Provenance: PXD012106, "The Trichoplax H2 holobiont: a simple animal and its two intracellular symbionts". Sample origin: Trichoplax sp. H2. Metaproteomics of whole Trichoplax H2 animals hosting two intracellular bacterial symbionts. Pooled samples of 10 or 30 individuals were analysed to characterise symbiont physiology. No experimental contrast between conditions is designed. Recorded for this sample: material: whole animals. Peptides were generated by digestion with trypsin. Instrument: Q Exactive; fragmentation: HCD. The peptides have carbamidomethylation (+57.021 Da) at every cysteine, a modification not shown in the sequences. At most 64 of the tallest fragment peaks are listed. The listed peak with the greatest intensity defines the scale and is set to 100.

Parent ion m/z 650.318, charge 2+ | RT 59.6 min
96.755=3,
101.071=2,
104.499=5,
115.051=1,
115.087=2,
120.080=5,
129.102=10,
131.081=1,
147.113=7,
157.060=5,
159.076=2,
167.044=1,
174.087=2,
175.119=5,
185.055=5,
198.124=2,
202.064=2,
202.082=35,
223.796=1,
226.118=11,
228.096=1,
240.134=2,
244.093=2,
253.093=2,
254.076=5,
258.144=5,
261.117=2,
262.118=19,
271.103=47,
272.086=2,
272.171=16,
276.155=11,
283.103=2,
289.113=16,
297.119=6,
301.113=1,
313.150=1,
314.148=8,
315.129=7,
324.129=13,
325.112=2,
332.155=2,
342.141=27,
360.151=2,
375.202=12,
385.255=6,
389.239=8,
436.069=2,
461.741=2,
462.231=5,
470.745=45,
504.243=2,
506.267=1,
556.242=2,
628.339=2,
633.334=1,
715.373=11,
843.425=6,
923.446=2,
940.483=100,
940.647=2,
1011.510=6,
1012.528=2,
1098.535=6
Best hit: SNSAIVMTAYDK
Estimated probability: 90%
Competing matches: -
Molecular formula: C55H90N14O20S; Calculated mass: 1298.6177 Da; Cleavages seen: 4 of 11; Protein match: Uncharacterized protein (TRIADDRAFT_57548, B3RZR3); Residues: 241-252
Assigned peaks: y1-H2O+ at 129.102, int(SA-CO) at 131.081, y1+ at 147.113, int(SA) at 159.076, a2+ at 174.087, b2-NH3+ at 185.055, b2+ at 202.082, a3+ at 261.117, b3-H2O+ at 271.103, b3-NH3+ at 272.086, b3+ at 289.113, a4+ at 332.155, b4-H2O+ at 342.141, b4+ at 360.151, y8-H2O++ at 461.741, y8-NH3++ at 462.231, y8++ at 470.745, y9++ at 506.267, y8-NH3+ at 923.446, y8+ at 940.483, y9+ at 1011.510, y10+ at 1098.535